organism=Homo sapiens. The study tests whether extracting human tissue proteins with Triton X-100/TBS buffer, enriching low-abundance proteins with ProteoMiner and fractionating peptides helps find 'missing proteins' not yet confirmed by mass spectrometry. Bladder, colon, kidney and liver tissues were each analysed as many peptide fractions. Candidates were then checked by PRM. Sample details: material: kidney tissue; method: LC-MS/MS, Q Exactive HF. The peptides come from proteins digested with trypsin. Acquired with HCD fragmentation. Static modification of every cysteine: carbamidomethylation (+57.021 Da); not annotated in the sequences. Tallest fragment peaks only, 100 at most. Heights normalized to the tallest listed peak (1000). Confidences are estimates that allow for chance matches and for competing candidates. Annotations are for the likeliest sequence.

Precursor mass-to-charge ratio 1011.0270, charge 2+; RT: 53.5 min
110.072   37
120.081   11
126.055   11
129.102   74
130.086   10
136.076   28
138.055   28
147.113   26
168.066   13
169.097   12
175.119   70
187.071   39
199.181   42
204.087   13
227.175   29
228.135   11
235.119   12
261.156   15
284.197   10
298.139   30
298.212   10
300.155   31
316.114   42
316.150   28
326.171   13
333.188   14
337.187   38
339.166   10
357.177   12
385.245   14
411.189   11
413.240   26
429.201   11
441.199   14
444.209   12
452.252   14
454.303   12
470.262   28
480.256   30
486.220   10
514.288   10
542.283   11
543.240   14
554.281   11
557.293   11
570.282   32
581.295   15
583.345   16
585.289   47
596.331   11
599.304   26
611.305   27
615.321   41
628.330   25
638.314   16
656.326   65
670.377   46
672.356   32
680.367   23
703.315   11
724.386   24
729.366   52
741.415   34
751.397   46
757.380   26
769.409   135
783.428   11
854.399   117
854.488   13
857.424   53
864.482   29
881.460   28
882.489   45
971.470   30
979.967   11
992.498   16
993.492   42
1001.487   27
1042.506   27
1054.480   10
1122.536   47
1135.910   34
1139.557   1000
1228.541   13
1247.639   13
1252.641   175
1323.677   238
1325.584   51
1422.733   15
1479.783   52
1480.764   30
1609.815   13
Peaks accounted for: y1 +R (175.119) | y3 +SA (333.188) | y7 (615.321) | y9 +GG (729.366) | y11 +GA (857.424) | y12 +N (971.470) | y13 +A (1042.506) | y14 +P (1139.557) | y14^2 (570.282) | y15 +L (1252.641) | y16 +A (1323.677) | b2 +LL (227.175) | b3 +G (284.197) | b4 +E (413.240) | b5 +E (542.283) | b6 +G (599.304) | b8 +VA (769.409) | b9 +L (882.489) | y14-17 (1122.536) | b6-18 (581.295) | b7-18 (680.367) | b8-18 (751.397) | b9-18 (864.482) | a2 (199.181) | a4 (385.245) | a5 (514.288) | a8 (741.415) | PA internal (169.097) | GE internal (187.071) | GVA internal (228.135) | LGE internal (300.155) | GEE internal (316.114) | EGVA internal (357.177) | LGEE internal (429.201)
Call: LLGEEGVALPANGAGGPGGASAR
Confidence: 99%
Alternative assignments: none close
PTMs: none
Chemical formula: C85H141N27O30
Mass error: +2.8 ppm
Intensity explained: 63%
Neutral mass: 2020.039 Da
Likely interfering peptide: LSDPPTSPSSPSQMMPHVQ (2+, m/z 1011.97): b3 (316.150) | y4 (480.256) | b6 (611.305) | y9 (1054.480) | y11 (1228.541)